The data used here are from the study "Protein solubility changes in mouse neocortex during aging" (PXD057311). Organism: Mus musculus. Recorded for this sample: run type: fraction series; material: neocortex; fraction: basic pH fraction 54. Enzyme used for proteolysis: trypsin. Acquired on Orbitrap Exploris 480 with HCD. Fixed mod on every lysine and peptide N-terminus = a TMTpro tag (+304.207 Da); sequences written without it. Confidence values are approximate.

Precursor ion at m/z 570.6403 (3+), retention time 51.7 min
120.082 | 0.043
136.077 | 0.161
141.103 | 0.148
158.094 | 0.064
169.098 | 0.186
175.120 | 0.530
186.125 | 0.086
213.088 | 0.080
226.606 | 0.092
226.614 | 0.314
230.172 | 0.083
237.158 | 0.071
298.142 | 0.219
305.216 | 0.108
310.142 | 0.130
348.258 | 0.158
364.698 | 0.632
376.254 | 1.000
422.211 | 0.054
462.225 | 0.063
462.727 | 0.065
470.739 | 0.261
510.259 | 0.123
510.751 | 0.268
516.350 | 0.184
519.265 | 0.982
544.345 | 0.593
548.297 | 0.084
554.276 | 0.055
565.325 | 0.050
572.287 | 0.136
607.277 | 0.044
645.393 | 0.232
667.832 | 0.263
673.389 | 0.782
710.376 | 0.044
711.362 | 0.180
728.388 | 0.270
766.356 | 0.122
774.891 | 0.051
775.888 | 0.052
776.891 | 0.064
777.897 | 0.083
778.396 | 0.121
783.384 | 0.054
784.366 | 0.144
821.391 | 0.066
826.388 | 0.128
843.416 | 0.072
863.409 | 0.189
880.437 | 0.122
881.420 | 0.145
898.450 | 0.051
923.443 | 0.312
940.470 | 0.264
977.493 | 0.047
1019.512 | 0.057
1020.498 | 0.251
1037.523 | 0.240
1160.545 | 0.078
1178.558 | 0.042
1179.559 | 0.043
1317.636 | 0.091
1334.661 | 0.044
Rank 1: APAEPPDYSFRR
Chance of being right: 0.99
Modifications: only the fixed ones
Elemental formula: C71[13C]7H117N19[15N]2O22
Calculated monoisotopic mass: 1708.8858 Da
Precursor mass error: +7.8 ppm
Intensity explained: 82%
Backbone bonds with an ion: 8 of 11
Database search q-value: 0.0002
Source protein: Centrosomal protein of 170 kDa protein B (Cep170b, Q80U49)
Organism: Mus musculus
Residues the ladder does not order: P2-A3, S9-R11
Interpreted peaks: 120.082 -> imm. F, 136.077 -> imm. Y, 141.103 -> PA-CO internal, 158.094 -> y1-NH3, 169.098 -> PA internal, 175.120 -> y1, 213.088 -> PD internal, 298.142 -> PAE internal, 305.216 -> intact tag, 310.142 -> PPD internal, 348.258 -> a1, 364.698 -> y5^2+, 376.254 -> b1, 422.211 -> y6^2+, 462.225 -> y7-NH3^2+, 462.727 -> y7-NH3^2+ iso1, 470.739 -> y7^2+, 510.259 -> y8-H2O^2+, 510.751 -> y8-NH3^2+, 516.350 -> a3, 519.265 -> y8^2+, 544.345 -> b3, 548.297 -> y4-NH3, 554.276 -> YSFR internal, 565.325 -> y4, 607.277 -> PAEPPD internal, 645.393 -> a4, 667.832 -> y11^2+, 673.389 -> b4, 710.376 -> y5-H2O, 711.362 -> y5-NH3, 728.388 -> y5, 766.356 -> PDYSFR internal, 826.388 -> y6-NH3, 843.416 -> y6, 923.443 -> y7-NH3, 940.470 -> y7, 1019.512 -> y8-H2O, 1020.498 -> y8-NH3, 1037.523 -> y8, 1317.636 -> y11-NH3, 1334.661 -> y11